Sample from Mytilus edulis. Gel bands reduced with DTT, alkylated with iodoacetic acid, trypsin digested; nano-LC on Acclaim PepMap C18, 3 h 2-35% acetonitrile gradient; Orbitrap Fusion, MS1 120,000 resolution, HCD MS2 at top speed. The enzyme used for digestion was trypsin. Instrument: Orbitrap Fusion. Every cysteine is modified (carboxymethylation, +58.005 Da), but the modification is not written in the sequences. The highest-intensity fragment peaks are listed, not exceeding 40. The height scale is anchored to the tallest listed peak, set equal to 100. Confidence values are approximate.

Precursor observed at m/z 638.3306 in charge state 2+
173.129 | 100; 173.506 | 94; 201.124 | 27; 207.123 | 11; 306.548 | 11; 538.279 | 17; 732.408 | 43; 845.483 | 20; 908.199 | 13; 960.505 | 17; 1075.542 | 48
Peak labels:
732.408: y_6+
845.483: y_7+
960.505: y_8+
1075.542: y_9+
538.279: y_9++
201.124: b_2+
173.129: a_2+
Matches:
* TVDDLSNKIDR | 90%
PTMs: none | Molecular formula: C52H90N16O21 | Theoretical neutral mass: 1274.6466 Da | Mass error: +0.0 ppm | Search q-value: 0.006 | Order not shown by the fragments: T1-V2, S6-R11